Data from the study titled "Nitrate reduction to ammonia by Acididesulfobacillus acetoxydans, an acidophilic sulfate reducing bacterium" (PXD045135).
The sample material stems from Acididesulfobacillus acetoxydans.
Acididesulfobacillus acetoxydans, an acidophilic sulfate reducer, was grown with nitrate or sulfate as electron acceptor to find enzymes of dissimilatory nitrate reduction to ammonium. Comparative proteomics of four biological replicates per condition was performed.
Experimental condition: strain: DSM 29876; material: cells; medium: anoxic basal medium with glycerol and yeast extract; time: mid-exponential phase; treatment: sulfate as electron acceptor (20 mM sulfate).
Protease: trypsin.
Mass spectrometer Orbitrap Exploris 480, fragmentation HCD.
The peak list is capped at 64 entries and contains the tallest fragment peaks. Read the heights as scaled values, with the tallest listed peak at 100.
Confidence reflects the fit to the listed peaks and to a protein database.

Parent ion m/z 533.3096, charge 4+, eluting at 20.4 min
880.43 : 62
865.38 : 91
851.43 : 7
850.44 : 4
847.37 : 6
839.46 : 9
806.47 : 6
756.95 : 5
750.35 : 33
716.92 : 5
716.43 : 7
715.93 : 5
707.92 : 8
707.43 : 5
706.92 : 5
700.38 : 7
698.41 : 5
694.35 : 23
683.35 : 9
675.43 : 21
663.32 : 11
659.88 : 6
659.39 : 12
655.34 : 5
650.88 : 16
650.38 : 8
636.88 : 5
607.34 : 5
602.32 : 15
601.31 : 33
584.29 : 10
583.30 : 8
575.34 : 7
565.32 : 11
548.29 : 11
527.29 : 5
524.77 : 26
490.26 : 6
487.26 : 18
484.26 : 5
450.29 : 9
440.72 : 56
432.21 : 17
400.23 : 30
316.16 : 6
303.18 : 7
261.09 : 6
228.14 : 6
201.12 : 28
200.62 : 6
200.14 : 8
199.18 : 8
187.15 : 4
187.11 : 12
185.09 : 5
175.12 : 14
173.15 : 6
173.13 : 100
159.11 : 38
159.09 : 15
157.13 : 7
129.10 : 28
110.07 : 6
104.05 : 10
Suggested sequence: QVLTEKHLISPALVNSPAGR (confidence 0.90)
Mods: none; Chemical formula: C94H160N28O28; Theoretical neutral mass: 2129.1957 Da; Precursor mass error: +6.4 ppm; Share of listed intensity explained: 23%; Source protein: Protein-arginine kinase (mcsB, A0A8S0WEE4); Location: 105-124; Precursor neutral mass: 2129.209 Da; Order not fixed by the main ion series: Q1-V2, L3-S10, P11-A12, A18-G19
Fragment matches:
y1 175.12
y3 303.18
y4 400.23
y4++ 200.62
y5 487.26
y6 601.31
y7 700.38
b2 228.14
b10++ 575.34
b12++ 659.39
b13++ 715.93
y6-H2O 583.30
y6-NH3 584.29
y7-NH3 683.35
b12-H2O++ 650.38
b12-NH3++ 650.88
b13-H2O++ 706.92
b14-NH3++ 756.95
a2 200.14
Imm-H 110.07
b13++ isotope 716.43